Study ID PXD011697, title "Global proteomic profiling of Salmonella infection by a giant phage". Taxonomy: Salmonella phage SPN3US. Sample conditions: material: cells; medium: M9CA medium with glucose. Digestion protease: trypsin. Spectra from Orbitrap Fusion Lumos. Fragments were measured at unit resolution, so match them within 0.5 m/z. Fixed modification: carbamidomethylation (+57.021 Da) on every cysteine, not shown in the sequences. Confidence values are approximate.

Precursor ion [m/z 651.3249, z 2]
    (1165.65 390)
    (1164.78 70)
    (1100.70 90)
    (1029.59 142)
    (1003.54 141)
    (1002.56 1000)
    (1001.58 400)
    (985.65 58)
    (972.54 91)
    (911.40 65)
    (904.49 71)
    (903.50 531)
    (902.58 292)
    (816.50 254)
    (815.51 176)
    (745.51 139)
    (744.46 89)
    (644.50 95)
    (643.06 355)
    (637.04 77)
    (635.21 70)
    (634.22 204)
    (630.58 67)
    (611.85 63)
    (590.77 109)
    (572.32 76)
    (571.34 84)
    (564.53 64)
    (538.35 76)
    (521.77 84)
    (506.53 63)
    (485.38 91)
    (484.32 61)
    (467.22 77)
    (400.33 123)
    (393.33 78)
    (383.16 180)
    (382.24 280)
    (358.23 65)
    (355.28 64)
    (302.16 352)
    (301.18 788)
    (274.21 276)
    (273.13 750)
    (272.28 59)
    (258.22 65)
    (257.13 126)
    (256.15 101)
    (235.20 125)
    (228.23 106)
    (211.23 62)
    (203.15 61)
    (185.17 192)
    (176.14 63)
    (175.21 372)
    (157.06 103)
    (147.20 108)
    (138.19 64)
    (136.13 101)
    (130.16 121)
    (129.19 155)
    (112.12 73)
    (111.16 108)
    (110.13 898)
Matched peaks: 175.21 y1 | 274.21 y2 | 484.32 y4 | 902.58 y8 | 1001.58 y9 | 1164.78 y10 | 301.18 b2 | 400.33 b3 | 564.53 b10++ | 256.15 y2-H2O | 257.13 y2-NH3 | 382.24 b3-H2O | 273.13 a2 | 571.34 b5 or y5 | 136.13 Imm-Y
Interpretation: HYVGNCSPLVR
Assignment confidence: very high
Other candidates: nothing close
Mods: only the fixed ones
Calculated monoisotopic mass: 1300.6346 Da
Mass error: +0.5 ppm
Matched intensity: 33%
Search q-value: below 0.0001
From protein: Uncharacterized protein (SPN3US_0018, G5DEB1)
Residues: 270-280
Stretches of unproven order: G4-S7, P8-L9